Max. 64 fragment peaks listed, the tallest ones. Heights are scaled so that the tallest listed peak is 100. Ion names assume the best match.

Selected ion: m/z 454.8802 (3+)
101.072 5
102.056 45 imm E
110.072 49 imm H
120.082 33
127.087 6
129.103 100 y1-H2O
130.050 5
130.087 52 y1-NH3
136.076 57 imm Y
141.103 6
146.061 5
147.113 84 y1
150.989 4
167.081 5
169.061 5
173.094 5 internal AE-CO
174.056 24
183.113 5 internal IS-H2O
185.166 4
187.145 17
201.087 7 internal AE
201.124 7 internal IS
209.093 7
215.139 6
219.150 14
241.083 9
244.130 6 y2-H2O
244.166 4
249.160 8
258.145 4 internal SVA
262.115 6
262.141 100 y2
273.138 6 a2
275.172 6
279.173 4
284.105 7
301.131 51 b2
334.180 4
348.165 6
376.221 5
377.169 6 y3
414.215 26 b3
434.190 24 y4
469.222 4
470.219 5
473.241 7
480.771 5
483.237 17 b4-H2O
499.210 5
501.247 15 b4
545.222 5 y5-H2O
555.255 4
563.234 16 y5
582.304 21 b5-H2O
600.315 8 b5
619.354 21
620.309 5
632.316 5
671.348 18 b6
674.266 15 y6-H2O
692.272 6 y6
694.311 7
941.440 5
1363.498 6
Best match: YHISVAEEGN[+0.9840]DK
Reliability: 99%
Molecular formula: C58H87N15O23
Calculated monoisotopic mass: 1361.6099 Da
Bond coverage: 10 of 11
Source protein: Intermembrane lipid transfer protein VPS13A (VPS13A, Q96RL7)
Residues: 2323-2334
Neutral mass: 1361.619 Da

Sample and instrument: Sample organism: Homo sapiens. Recorded for this sample: method: Q Exactive, LC-MS/MS. Proteins were cut into peptides with trypsin. Precursors were fragmented using HCD.